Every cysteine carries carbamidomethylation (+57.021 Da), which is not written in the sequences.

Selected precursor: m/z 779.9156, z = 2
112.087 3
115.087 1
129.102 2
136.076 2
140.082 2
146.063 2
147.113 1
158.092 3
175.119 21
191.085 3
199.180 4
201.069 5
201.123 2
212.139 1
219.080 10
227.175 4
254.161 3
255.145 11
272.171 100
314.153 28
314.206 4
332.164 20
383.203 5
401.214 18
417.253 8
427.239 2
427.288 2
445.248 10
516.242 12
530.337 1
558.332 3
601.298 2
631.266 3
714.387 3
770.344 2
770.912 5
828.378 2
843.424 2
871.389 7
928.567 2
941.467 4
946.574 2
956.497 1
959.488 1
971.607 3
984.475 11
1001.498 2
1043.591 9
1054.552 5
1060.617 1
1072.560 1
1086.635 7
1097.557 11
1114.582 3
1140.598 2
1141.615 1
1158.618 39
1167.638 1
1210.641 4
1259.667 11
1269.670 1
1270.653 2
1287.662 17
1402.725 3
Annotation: 175.119 y1 +R, 272.171 y2 +P, 401.214 y3 +E, 516.242 y4 +D, 631.266 y5 +D, 1001.498 y8 +LTR, 1114.582 y9 +I, 219.080 b2 +MS, 332.164 b3 +L, 445.248 b4 +I, 558.332 b5 +I, 928.567 b8 +LTR, 1043.591 b9 +D, 1158.618 b10 +D, 1287.662 b11 +E, 158.092 y1-NH3, 254.161 y2-H2O, 255.145 y2-NH3, 383.203 y3-H2O, 770.344 y6-NH3, 871.389 y7-NH3, 984.475 y8-NH3, 1097.557 y9-NH3, 1210.641 y10-NH3, 201.069 b2-H2O, 314.153 b3-H2O, 427.239 b4-H2O, 1140.598 b10-H2O, 191.085 a2, 417.253 a4, 530.337 a5, 1259.667 a11, 770.912 p-H2O++, 199.180 internal LI-CO, 201.123 internal SL, 227.175 internal LI, 314.206 internal SLI, 427.288 internal SLII, 112.087 imm R-NH3
Best candidate: MSLIILTRDDEPR, probability 99%
Calculated monoisotopic mass: 1557.8185 Da | Error: -1.2 ppm | Cleavages seen: 9 of 12 | Precursor neutral mass: 1557.817 Da | Stretches of unproven order: M1-S2, L6-R8

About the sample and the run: Sample details: run type: standard. Fragmentation was carried out by HCD. The peptides are synthetic standards.